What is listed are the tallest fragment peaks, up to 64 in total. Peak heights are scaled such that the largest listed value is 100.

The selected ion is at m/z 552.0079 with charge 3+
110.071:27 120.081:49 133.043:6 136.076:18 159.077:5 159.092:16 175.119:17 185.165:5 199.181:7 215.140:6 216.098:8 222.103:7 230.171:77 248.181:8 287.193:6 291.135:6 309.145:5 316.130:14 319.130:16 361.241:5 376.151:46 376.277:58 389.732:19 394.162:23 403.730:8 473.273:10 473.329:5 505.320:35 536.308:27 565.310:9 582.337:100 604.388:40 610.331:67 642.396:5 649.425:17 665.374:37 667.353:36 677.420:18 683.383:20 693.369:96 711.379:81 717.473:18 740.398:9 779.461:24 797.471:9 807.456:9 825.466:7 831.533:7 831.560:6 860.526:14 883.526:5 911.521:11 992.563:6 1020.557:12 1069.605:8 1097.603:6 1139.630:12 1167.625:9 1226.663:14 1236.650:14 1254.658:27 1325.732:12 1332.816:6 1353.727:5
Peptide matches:
- [+229.1629]-GWHTILIVEK[+229.1629] (0.99)
Calculated monoisotopic mass: 1653.0020 Da
Explained intensity: 51%
Cleavages seen: 8 of 9
Observed mass: 1653.002 Da
Fragment matches:
* 582.337 = a3+
* 693.369 = b4-H2O+
* 711.379 = b4+
* 230.171 = tag ion
* 610.331 = b3+
* 376.277 = y1+
* 604.388 = y3+
* 505.320 = y2+
* 110.071 = imm(H)
* 683.383 = a4+
* 717.473 = y4+
* 159.092 = imm(W)
* 473.273 = b2+
* 403.730 = b5-H2O++
* 287.193 = b1+
* 215.140 = internal-TI

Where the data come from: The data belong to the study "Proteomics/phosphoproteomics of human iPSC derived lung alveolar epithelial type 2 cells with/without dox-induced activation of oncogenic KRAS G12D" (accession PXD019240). The biological source of the sample is Homo sapiens. Tryptic digestion, TMT 10-plex labelling of eight samples, pooling, basic reversed-phase HPLC into 12 fractions; each fraction analysed directly for proteome and after phosphopeptide enrichment; HCD on Q Exactive HF-X; MaxQuant/Andromeda peak lists. Sample conditions: strain: iPSC line with NKX2-1 GFP and SFTPC tdTomato reporters; material: iPSC-derived alveolar epithelial type 2 cells; genotype: doxycycline-inducible KRAS G12D in AAVS1; extract: whole proteome; tmt mix: doxycycline vs vehicle. Protein cleavage by trypsin. Measurements were performed with Q Exactive HF-X as the instrument. Peaks come from MaxQuant's processed lists, in which most multiply charged fragments are given as 1+.